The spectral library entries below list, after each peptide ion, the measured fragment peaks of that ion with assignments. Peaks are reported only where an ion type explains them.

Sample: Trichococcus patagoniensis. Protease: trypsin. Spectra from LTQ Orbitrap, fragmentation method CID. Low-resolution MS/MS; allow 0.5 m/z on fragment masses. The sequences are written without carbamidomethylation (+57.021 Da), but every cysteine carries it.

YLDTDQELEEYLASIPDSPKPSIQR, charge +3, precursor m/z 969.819
(562.95, 1835) "y10^2"
(600.32, 348) "y5"
(662.88, 1377) "y12^2"
(698.52, 1704) "y13^2"
(754.83, 757) "y14^2"
(836.21, 1340) "b14^2"
(865.24, 527) "b7"
(866.14, 301) "b7 iso1"
(900.90, 1103) "y16^2"
(1021.76, 1466) "y18^2"
(1086.79, 2147) "y19^2"
(1124.59, 1160) "y10"
(1125.64, 411) "y10 iso1"
(1150.56, 1864) "y20^2"
(1208.22, 1749) "y21^2"
(1258.67, 1865) "y22^2"
(1316.19, 9999) "y23^2"
Estimated confidence: very strong

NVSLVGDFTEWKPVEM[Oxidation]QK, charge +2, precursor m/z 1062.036
(747.39, 9999) "y6"
(815.34, 757) "b8-NH3"
(855.46, 922) "y14^2"
(875.44, 5924) "y7"
(955.31, 3079) "y16^2"
(1005.06, 912) "y17^2"
(1043.48, 2800) "y8-H2O"
(1044.43, 3154) "b10-H2O"
(1045.35, 2526) "b10-H2O iso1"
(1172.50, 736) "y9-H2O"
(1230.61, 1190) "b11-H2O"
(1248.57, 847) "b11"
(1249.49, 801) "b11 iso1"
(1291.60, 1460) "y10"
(1438.48, 5493) "y11"
(1572.81, 722) "b14"
(1709.86, 869) "y14"
Estimated confidence: very strong

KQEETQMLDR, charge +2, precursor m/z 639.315
(240.18, 1283) "b2-NH3"
(368.06, 798) "b3-H2O"
(403.01, 793) "y3"
(534.09, 1628) "y4"
(566.34, 4455) "y9-H2O^2"
(575.20, 2167) "y9^2"
(630.72, 9999) "prec-H2O^2"
(662.32, 1357) "y5"
(663.27, 561) "y5 iso1"
(744.23, 752) "b6"
(763.16, 2257) "y6"
(857.46, 786) "b7-H2O"
(892.35, 3127) "y7"
(1021.41, 8178) "y8"
(1022.37, 553) "y8 iso1"
(1086.27, 931) "b9-NH3"
(1103.54, 3447) "b9"
(1149.38, 5292) "y9"
Estimated confidence: very strong